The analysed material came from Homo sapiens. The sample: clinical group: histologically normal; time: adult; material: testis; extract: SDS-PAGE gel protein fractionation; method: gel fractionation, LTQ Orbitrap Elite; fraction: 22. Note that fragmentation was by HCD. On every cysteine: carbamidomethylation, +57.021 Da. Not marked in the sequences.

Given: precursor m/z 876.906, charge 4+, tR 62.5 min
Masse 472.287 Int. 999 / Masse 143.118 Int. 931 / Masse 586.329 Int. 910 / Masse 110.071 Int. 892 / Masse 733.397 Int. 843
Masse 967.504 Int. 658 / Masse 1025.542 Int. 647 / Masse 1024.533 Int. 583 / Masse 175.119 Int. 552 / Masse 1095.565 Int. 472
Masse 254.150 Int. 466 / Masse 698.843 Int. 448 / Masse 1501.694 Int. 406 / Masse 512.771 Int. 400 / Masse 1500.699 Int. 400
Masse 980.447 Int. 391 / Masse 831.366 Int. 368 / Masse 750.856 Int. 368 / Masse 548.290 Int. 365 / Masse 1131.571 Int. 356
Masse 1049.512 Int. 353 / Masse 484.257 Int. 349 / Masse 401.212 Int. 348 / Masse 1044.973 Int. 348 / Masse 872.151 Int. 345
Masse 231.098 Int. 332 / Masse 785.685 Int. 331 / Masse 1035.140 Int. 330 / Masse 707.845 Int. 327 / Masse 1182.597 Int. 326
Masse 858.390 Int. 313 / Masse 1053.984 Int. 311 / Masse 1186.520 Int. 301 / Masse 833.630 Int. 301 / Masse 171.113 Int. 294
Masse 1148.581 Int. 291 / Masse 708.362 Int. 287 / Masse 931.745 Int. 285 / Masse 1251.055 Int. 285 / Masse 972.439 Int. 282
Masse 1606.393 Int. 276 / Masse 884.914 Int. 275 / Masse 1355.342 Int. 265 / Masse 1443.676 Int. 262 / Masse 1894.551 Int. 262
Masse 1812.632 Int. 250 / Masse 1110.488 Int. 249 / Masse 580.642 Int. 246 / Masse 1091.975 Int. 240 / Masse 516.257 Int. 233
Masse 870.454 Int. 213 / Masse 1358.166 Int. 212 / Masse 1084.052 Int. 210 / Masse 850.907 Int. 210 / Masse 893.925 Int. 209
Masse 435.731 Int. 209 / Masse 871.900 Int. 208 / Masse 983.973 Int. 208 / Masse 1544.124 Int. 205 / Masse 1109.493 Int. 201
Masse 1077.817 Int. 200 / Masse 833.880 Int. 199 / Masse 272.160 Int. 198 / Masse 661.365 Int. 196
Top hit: [+42.0106]-LTEGLHGFHVHEFGDNTAGCTSAGPHFNPLSR (prob. 0.90)
Formula: C153H222N46O48S | Monoisotopic mass: 3503.6065 Da | Backbone bonds with an ion: 14 of 31 | Order not shown by the fragments: L1-V10, H11-F13, G14-D15, N16-A18, C20-T21, P29-S31
Fragment annotation:
  110.071 immonium H
  143.118 int GL-28
  171.113 int GL
  175.119 y1
  231.098 int TE
  435.731 y7^2
  472.287 y4
  484.257 y8^2
  512.771 y9^2
  516.257 b13^3
  548.290 y10^2
  586.329 y5
  733.397 y6
  750.856 y14^2
  870.454 y7
  884.914 y17-18^2
  893.925 y17^2
  967.504 y8
  1024.533 y9
  1025.542 y9 iso1
  1044.973 y20-17^2
  1095.565 y10
  1109.493 y21-17^2
  1182.597 y11
  1186.520 y22^2
  1443.676 y13
  1500.699 y14
  1501.694 y14 iso1